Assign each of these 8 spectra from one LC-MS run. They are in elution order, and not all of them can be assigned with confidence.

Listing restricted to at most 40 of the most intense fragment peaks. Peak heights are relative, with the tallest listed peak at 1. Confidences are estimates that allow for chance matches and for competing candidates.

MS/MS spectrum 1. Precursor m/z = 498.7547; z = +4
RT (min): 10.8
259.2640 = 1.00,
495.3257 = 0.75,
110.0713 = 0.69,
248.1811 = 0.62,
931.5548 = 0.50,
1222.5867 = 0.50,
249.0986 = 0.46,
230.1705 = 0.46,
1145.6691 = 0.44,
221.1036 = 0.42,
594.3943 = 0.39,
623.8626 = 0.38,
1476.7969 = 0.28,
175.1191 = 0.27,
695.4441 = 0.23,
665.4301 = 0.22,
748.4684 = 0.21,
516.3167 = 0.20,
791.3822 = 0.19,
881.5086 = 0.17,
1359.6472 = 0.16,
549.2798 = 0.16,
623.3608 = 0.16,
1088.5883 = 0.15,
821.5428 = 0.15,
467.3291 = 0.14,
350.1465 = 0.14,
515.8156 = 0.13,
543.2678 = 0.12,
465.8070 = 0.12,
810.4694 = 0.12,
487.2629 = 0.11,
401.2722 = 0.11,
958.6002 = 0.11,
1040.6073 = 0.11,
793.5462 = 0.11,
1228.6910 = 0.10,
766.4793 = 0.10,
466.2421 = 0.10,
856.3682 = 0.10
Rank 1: K[TMT6plex]HVATNQEGGQM[Oxidation]QYR
Confidence: 0.80
Other possibilities: something else (0.20)
Ion assignments:
175.1191  y1
466.2421  y3
495.3257  b2
594.3943  b3
665.4301  b4
766.4793  b5
549.2798  y4-CH4SO
791.3822  y7-CH4SO
748.4684  b5-H2O
467.3291  a2
110.0713  imm(H)
230.1705  intact tag

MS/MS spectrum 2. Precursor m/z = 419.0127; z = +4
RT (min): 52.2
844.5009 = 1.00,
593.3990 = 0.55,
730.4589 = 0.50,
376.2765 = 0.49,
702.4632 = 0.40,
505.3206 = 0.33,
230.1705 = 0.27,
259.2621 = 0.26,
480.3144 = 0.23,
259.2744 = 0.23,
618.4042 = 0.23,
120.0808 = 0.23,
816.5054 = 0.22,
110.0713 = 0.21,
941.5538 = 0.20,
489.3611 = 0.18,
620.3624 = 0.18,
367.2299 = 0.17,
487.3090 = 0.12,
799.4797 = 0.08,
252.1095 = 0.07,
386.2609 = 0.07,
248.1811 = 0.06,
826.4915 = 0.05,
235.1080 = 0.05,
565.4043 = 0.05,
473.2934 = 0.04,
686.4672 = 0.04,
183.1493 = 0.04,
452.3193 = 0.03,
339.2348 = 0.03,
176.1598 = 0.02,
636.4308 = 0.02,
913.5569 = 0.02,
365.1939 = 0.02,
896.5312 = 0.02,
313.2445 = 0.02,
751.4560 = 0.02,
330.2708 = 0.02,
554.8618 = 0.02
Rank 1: [TMT6plex]-HILHNPLLEK[TMT6plex] via the M+1 peak
Confidence: 0.99
Ion assignments:
376.2765  y1
505.3206  y2
618.4042  y3
367.2299  b1
480.3144  b2
593.3990  b3
730.4589  b4
844.5009  b5
941.5538  b6
487.3090  y2-H2O
826.4915  b5-H2O
339.2348  a1
452.3193  a2
565.4043  a3
702.4632  a4
816.5054  a5
913.5569  a6
252.1095  internal HN
365.1939  internal LHN
110.0713  imm(H)
230.1705  intact tag

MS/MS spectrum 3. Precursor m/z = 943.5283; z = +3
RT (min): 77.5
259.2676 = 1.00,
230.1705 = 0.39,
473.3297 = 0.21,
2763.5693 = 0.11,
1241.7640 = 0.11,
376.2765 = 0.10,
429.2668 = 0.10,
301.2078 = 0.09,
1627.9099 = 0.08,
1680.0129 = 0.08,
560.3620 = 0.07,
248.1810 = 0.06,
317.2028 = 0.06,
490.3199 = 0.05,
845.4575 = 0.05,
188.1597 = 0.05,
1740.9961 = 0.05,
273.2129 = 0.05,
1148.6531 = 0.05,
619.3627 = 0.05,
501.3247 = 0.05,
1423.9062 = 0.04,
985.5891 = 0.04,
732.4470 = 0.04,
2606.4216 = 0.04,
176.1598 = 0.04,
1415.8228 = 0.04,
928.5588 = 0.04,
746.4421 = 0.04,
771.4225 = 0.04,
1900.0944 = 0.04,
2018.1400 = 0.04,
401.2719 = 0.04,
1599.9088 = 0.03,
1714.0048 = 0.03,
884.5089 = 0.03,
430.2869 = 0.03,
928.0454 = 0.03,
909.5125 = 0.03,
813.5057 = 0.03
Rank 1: [TMT6plex]-SLATNEVNK[TMT6plex]M[Oxidation]EILYWSPK[TMT6plex] via the M+2 peak
Confidence: 0.98
Ion assignments:
376.2765  y1
473.3297  y2
560.3620  y3
746.4421  y4
909.5125  y5
317.2028  b1
430.2869  b2
501.3247  b3
845.4575  b6
1415.8228  b9
1627.9099  b11-CH4SO
1740.9961  b12-CH4SO
230.1705  intact tag

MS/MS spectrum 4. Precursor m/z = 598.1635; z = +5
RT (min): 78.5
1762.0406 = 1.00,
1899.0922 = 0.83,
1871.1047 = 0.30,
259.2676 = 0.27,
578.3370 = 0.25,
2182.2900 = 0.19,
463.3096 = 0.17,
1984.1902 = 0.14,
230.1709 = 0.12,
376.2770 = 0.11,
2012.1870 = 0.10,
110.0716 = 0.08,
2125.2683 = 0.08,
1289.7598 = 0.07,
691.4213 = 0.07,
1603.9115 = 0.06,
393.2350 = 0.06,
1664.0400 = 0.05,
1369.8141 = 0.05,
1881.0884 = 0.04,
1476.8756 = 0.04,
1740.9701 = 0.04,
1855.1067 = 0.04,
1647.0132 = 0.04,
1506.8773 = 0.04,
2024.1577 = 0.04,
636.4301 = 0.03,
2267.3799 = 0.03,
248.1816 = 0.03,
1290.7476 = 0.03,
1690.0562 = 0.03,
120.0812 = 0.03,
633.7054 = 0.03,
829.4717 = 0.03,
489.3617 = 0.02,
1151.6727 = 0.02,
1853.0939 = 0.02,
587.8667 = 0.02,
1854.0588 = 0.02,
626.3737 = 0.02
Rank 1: [TMT6plex]-YPVIK[TMT6plex]DDK[TMT6plex]DHILGIIN[Deamidated]SK[TMT6plex] via the M+1 peak
Confidence: 0.90
Ion assignments:
376.2770  y1
463.3096  y2
578.3370  y3
691.4213  y4
393.2350  b1
587.8667  b6++
1289.7598  b7
1647.0132  b8
1762.0406  b9
1899.0922  b10
633.7054  b10+++
2012.1870  b11
2125.2683  b12
2182.2900  b13
1881.0884  b10-H2O
1871.1047  a10
1984.1902  a11
110.0716  imm(H)
230.1709  intact tag

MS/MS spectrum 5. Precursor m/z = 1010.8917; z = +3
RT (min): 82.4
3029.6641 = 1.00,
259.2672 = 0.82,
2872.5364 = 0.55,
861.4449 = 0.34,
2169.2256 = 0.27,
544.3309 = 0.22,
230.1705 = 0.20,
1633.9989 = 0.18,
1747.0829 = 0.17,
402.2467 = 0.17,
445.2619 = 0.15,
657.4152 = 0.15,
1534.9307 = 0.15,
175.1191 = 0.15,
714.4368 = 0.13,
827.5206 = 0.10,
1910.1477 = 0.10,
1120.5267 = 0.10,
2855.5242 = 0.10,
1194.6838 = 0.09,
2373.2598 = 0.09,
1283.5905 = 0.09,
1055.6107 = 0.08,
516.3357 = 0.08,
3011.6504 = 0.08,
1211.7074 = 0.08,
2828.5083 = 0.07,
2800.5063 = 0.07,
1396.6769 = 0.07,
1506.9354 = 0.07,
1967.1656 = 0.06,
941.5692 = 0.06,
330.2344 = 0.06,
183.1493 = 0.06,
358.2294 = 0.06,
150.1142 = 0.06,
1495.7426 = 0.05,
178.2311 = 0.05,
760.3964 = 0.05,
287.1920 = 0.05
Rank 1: [TMT6plex]-GASVIGLNNRPLLVLYGSDTGTAEGVAR via the M+1 peak
Confidence: 0.99
Ion assignments:
175.1191  y1
402.2467  y4
760.3964  y8
861.4449  y9
1120.5267  y12
1283.5905  y13
1396.6769  y14
1495.7426  y15
2373.2598  y23
287.1920  b1
358.2294  b2
445.2619  b3
544.3309  b4
657.4152  b5
714.4368  b6
827.5206  b7
941.5692  b8
1055.6107  b9
1211.7074  b10
1534.9307  b13
1633.9989  b14
1747.0829  b15
1910.1477  b16
1967.1656  b17
2169.2256  b19
1194.6838  b10-NH3
330.2344  a2
516.3357  a4
1506.9354  a13
3029.6641  parent
230.1705  intact tag

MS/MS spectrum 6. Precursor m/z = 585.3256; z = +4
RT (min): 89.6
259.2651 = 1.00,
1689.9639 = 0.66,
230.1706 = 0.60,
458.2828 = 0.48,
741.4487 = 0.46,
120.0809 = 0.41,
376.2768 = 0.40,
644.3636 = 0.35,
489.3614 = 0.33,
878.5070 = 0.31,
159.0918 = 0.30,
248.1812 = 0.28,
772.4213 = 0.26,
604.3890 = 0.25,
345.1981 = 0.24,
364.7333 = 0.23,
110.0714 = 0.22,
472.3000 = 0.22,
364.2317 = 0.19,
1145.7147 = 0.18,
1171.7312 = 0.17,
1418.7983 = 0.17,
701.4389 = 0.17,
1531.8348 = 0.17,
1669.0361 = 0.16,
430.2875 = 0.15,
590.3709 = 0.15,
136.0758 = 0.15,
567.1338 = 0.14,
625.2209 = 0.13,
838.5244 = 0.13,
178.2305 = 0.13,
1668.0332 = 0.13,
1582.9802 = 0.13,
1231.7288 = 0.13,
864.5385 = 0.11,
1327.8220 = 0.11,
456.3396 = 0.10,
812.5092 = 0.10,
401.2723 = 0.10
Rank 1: [TMT6plex]-DIWQFGELLQHHDLK[TMT6plex] via the M+1 peak
Confidence: 0.99
Ion assignments:
376.2768  y1
489.3614  y2
604.3890  y3
741.4487  y4
878.5070  y5
1418.7983  y10
345.1981  b1
458.2828  b2
644.3636  b3
772.4213  b4
430.2875  a2
110.0714  imm(H)
120.0809  imm(F)
159.0918  imm(W)
230.1706  intact tag

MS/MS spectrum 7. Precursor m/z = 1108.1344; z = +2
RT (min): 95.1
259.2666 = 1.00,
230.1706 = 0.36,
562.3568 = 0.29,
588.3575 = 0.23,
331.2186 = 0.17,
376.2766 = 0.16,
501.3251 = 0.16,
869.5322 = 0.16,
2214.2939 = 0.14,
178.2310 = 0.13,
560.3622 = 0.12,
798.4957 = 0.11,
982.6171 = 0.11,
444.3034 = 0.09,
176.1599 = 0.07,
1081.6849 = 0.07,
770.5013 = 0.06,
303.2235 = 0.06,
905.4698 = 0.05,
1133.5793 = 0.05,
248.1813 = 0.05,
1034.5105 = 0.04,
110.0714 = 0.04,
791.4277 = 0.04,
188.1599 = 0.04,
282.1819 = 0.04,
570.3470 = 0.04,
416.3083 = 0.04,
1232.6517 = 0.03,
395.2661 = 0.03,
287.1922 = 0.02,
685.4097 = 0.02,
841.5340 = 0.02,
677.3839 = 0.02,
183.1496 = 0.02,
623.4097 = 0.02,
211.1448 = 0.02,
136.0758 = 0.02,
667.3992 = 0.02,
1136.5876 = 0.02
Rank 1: [TMT6plex]-TLGSPIALVVENNDWK[TMT6plex] via the M+1 peak
Confidence: 0.99
Ion assignments:
376.2766  y1
562.3568  y2
677.3839  y3
791.4277  y4
905.4698  y5
1034.5105  y6
1133.5793  y7
1232.6517  y8
331.2186  b1
444.3034  b2
501.3251  b3
588.3575  b4
685.4097  b5
798.4957  b6
869.5322  b7
982.6171  b8
1081.6849  b9
570.3470  b4-H2O
667.3992  b5-H2O
303.2235  a1
416.3083  a2
560.3622  a4
770.5013  a6
841.5340  a7
183.1496  internal PI-CO
211.1448  internal PI
282.1819  internal PIA
395.2661  internal PIAL
230.1706  intact tag

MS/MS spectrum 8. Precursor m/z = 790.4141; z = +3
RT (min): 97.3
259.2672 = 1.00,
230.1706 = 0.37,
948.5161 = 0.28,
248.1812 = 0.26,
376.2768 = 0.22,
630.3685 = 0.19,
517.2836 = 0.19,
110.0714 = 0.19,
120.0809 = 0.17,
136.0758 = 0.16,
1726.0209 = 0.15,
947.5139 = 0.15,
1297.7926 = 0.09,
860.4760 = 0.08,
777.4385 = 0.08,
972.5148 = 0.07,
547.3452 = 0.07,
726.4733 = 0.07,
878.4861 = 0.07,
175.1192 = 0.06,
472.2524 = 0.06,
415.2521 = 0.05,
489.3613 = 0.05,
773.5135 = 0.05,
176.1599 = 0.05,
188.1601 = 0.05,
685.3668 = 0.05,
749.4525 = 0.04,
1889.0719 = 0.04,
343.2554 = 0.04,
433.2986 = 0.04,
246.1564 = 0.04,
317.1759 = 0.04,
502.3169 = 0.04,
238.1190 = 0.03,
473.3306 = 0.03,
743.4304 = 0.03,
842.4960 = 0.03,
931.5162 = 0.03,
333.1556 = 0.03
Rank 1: [TMT6plex]-TADLFTAPSATDPTFALGWR via the M+2 peak
Confidence: 0.90
Ion assignments:
175.1192  y1
947.5139  y8
517.2836  b3
630.3685  b4
777.4385  b5
878.4861  b6
860.4760  b6-H2O
931.5162  b7-H2O
120.0809  imm(F)
230.1706  intact tag
948.5161  y8 isotope

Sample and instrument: The sample is from Bacillus subtilis PY79. Digestion of the proteins employed trypsin. Which instrument? Orbitrap Fusion.